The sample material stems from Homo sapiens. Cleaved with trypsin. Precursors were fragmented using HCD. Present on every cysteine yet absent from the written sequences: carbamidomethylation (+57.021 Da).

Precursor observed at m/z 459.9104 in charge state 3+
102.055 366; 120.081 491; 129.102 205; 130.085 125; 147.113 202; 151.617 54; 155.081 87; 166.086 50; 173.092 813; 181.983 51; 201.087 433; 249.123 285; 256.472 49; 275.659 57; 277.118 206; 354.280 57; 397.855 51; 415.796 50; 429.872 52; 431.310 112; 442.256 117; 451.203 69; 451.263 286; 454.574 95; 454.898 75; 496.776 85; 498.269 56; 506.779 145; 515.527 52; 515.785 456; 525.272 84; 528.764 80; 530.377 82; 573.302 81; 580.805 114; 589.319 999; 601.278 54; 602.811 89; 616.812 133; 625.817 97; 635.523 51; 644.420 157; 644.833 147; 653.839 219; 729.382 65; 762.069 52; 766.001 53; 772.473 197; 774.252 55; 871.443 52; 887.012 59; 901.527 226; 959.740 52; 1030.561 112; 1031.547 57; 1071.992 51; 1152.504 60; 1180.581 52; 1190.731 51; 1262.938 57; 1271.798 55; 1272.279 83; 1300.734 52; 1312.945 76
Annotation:
y1 147.113
y3 431.310
y4 530.377
y5 644.420
y6 772.473
y7 901.527
y7^2+ 451.263
y8 1030.561
y8^2+ 515.785
y9^2+ 589.319
y10^2+ 653.839
b2 201.087
y1-H2O 129.102
y1-NH3 130.085
y7-H2O^2+ 442.256
y8-H2O^2+ 506.779
y9-NH3^2+ 580.805
y10-H2O^2+ 644.833
a2 173.092
int(EF-CO) 249.123
int(EF) 277.118
E immonium 102.055
F immonium 120.081
Rank 1: AEFEEQNVRKK
ID confidence: 99%
Mods: none; Elemental formula: C59H96N18O20; Precursor error: +3.3 ppm; Intensity explained: 71%; Bond coverage: 9 of 10; Source protein: CGG triplet repeat-binding protein 1 (CGGBP1, Q9UFW8); Location: 72-82; Organism: Homo sapiens; Residues the ladder does not order: R9-K10